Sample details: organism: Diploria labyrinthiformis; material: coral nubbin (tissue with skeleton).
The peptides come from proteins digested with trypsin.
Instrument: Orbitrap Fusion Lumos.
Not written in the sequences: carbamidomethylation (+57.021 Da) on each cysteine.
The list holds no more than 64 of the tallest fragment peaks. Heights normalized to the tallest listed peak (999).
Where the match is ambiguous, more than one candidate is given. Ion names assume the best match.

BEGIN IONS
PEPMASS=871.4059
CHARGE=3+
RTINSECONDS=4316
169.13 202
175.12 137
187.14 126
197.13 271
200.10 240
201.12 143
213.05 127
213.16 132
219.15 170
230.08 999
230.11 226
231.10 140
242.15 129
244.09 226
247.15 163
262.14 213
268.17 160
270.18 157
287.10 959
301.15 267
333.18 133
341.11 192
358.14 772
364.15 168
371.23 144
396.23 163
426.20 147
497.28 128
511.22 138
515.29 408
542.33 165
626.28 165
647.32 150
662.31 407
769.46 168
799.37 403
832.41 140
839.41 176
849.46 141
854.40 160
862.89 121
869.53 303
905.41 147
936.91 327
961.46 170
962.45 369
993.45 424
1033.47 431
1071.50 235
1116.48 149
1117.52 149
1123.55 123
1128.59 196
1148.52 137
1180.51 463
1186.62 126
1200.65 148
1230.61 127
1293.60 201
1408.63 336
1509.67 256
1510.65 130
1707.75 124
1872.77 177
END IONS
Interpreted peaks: y2 at 262.14, y3 at 333.18, y7 at 662.31, y8 at 799.37, y9 at 962.45, y10 at 1033.47, y11 at 1180.51, y12 at 1293.60, y13 at 1408.63, y14 at 1509.67, y17(2+) at 936.91, y18(2+) at 993.45, y20(2+) at 1071.50, b2 at 230.08, b3 at 287.10, b4 at 358.14, y18-CH4SO(2+) at 961.46, b2-NH3 at 213.05, b4-NH3 at 341.11, b6-NH3 at 511.22, int(VI) at 213.16, int(SAA) at 230.11, int(GAL) at 242.15, int(DGA) at 244.09, int(LGV) at 270.18, int(TDF) at 364.15, int(GVIT) at 371.23
Match: NDGALGVITDFTDIM[Oxidation]AYHGNSAADK (very high)
Formula: C111H170N30O41S
Cleavages seen: 16 of 24